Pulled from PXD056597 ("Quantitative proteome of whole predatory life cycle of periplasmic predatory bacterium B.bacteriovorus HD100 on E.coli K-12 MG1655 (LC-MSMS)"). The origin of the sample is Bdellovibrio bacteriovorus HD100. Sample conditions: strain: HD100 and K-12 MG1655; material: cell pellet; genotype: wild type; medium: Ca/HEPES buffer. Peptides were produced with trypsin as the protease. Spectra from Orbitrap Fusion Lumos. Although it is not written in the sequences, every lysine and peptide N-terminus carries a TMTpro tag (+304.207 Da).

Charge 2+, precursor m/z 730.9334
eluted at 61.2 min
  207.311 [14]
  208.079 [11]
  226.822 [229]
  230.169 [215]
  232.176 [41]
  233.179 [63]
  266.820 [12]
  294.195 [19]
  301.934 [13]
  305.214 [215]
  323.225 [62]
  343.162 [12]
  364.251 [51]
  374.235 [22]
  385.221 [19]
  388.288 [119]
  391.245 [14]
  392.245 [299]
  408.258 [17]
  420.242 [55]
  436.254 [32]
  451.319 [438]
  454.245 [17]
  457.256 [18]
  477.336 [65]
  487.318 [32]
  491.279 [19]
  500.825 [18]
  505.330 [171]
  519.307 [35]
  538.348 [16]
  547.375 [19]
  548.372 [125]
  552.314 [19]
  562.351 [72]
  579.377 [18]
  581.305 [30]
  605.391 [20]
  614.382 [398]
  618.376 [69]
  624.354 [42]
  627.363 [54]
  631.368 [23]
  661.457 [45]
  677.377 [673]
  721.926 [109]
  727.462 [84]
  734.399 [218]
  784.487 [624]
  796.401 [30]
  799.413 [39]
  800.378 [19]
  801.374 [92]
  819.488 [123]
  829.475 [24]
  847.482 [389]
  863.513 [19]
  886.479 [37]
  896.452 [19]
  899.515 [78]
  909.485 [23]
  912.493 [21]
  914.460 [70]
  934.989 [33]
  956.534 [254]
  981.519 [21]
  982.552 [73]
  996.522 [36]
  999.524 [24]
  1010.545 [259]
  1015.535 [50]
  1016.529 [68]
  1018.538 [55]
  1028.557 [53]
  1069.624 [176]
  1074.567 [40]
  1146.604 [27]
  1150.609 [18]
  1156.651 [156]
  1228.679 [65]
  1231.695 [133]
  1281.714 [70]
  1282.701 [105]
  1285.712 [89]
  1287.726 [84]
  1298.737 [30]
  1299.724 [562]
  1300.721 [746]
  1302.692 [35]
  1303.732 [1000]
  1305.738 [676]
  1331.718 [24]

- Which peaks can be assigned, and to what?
  451.319: y1
614.382: y2
727.462: y3
784.487: y4
899.515: y5
956.534: y6
1069.624: y7
392.245: b1
505.330: b2
562.351: b3
677.377: b4
734.399: b5
847.482: b6
1010.545: b7
487.318: b2-H2O
829.475: b6-H2O
364.251: a1
477.336: a2
819.488: a6
982.552: a7
721.926: prec-H2O(2+)
343.162: int. LGDG
305.214: cleaved tag

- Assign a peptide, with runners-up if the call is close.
  SLGDGLYK
Assignment confidence: very strong
Probable second peptide in the scan: MYSDLPK/2 at m/z 731.42, with y2 548.372, y3 661.457, b4 801.374, y5 863.513, b5 914.460